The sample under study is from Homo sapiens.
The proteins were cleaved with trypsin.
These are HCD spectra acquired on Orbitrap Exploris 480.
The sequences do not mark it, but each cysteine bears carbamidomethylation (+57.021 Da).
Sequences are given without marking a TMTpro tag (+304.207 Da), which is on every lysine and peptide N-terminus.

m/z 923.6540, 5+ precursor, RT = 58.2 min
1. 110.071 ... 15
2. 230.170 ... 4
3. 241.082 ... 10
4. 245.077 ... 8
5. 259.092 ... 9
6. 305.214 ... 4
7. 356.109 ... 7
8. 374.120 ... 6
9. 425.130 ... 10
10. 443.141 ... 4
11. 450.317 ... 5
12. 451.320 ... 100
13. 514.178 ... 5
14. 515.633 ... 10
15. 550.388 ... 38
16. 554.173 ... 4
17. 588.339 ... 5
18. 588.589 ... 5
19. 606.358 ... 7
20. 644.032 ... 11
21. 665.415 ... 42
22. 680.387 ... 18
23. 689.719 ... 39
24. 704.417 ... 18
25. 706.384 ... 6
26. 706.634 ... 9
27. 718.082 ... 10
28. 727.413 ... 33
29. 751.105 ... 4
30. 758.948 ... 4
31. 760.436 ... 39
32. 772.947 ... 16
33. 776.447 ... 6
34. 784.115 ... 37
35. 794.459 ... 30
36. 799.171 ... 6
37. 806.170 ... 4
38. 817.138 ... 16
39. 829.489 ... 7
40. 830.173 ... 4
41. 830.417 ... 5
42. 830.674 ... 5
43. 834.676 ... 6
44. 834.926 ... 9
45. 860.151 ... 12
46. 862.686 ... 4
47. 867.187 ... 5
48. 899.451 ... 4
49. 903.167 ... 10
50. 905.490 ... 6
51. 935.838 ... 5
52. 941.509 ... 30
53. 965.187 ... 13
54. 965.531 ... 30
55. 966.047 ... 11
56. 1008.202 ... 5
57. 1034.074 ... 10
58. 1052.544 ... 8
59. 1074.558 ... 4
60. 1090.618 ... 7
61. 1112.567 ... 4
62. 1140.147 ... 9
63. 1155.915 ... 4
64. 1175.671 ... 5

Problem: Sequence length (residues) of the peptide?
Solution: A total of 33 residues.

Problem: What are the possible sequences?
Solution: LKCGSGPVHISGQHLVAVEEDAES[Phospho]EDEEEEDVK 99%

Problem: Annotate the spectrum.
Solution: {"451.32": "y1 +K", "550.39": "y2 +V", "665.42": "y3 +D", "794.46": "y4 +E", "1052.54": "y6 +EE", "606.36": "b6++", "704.42": "b8++ +PV", "772.95": "b9++ +H", "515.63": "b9+++", "829.49": "b10++ +I", "644.03": "b13+++ +SGQ", "1034.07": "b14++ +H", "689.72": "b14+++", "1090.62": "b15++ +L", "727.41": "b15+++", "1140.15": "b16++ +V", "760.44": "b16+++", "1175.67": "b17++ +A", "784.12": "b17+++", "817.14": "b18+++ +V", "860.15": "b19+++ +E", "903.17": "b20+++ +E", "941.51": "b21+++ +D", "965.19": "b22+++ +A", "1008.20": "b23+++ +E", "776.45": "y4-H2O", "905.49": "y5-H2O", "241.08": "internal-EE-H2O", "245.08": "internal-ED", "259.09": "internal-EE", "356.11": "internal-EED-H2O", "374.12": "internal-EED", "110.07": "immonium H", "305.21": "intact tag"}